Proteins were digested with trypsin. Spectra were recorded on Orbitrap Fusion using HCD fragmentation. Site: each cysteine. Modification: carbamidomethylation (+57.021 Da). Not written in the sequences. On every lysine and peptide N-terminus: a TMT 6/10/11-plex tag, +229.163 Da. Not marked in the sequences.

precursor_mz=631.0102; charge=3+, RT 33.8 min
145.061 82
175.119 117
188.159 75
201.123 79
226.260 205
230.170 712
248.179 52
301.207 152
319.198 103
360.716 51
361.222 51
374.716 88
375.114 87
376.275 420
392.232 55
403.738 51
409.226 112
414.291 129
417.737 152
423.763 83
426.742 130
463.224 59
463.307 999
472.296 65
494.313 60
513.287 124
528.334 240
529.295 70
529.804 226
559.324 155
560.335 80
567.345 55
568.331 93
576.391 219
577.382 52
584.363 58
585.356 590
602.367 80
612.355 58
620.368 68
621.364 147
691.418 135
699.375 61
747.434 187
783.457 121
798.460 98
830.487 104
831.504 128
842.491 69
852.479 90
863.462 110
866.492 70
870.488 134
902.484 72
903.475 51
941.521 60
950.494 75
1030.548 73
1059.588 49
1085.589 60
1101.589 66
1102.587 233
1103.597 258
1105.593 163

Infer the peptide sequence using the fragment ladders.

For precursor m/z 631.0102 and charge 3+: neutral mass 1890.009 Da.

y ions: C-terminus first, starting mass water plus a proton (19.018):
y1 376.275: +357.257 = K(+229.16)
y2 463.307: +87.032 = S
y3 576.391: +113.084 = L/I
y4 691.418: +115.027 = D
y6 863.462: +172.044 = a gap consistent with D + G
y7 950.494: +87.032 = S
What is left from the last y ion to MH+: 940.52 = an unread stretch

b ladder from the N-terminus, baseline proton = 1.007:
b1 301.207: +300.200 = A with the terminal +229.16
b2 414.291: +113.084 = L/I
b3 528.334: +114.043 = N
b4 585.356: +57.022 = G
b6 783.457: +198.101 = a gap consistent with P + T
b7 870.488: +87.031 = S
b8 941.521: +71.033 = A

From these steps alone: ALNG[gap 198.101]SAS[gap 172.044]DLSK. Mass does not tell L from I, so L stands for either.

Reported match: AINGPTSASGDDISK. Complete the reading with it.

Gap 198.101 -> PT (198.100)
Gap 172.044 -> GD (172.048)
Calculated mass 1890.010 Da; observed 1890.009 Da.

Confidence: high
Marked peaks:
* 145.061 = internal SG
* 201.123 = internal IS
* 230.170 = tag ion
* 301.207 = b1
* 375.114 = internal SGDD
* 376.275 = y1
* 414.291 = b2
* 463.307 = y2
* 528.334 = b3
* 567.345 = b4-H2O
* 568.331 = b4-NH3
* 576.391 = y3
* 585.356 = b4
* 691.418 = y4
* 783.457 = b6
* 842.491 = a7
* 852.479 = b7-H2O
* 863.462 = y6
* 870.488 = b7
* 941.521 = b8
* 950.494 = y7